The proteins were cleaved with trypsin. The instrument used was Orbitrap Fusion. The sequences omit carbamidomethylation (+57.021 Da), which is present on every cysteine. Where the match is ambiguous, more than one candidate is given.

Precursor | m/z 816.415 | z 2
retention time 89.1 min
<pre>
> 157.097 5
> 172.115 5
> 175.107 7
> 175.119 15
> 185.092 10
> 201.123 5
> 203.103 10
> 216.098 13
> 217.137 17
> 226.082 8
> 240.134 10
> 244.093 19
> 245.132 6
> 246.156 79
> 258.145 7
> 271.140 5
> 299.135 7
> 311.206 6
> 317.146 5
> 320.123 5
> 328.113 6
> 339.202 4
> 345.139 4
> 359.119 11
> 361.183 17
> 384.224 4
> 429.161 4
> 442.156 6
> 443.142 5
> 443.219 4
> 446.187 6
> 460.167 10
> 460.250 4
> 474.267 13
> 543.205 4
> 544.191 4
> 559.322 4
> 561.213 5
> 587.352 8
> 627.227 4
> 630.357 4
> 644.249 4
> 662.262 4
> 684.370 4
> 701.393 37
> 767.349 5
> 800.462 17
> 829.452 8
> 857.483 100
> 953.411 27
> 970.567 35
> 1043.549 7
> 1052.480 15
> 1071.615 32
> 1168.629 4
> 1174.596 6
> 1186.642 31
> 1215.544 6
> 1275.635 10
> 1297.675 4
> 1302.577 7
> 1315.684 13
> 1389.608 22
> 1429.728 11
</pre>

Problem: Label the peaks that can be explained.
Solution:
857.483,y8
246.156,y2
701.393,y6
970.567,y9
1071.615,y10
1186.642,y11
244.093,int. NE
361.183,y3
800.462,y7
175.119,y1
1315.684,y12
474.267,y4
216.098,int. TN
359.119,int. NED
1429.728,y13
203.103,b2
460.167,int. TNED
185.092,b2-H2O
226.082,int. NE-H2O
587.352,y5
175.107,a2
299.135,b3-H2O
446.187,b4
271.140,int. GVN
317.146,b3
561.213,b5
1168.629,y11-H2O
384.224,int. LGVN
544.191,b5-NH3
429.161,b4-NH3
662.262,b6
684.370,y6-NH3
543.205,b5-H2O
345.139,int. TNE
644.249,b6-H2O
1297.675,y12-H2O

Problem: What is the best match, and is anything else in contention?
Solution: TTNEDTLGVNIIDAR [99%]
Probable co-eluting peptide: VGTVTMDVAQAVQNAK (2+), giving b2 157.097, b3 258.145, y4 460.250, y5 559.322, y6 630.357, y8 829.452, y10 1043.549, y12 1275.635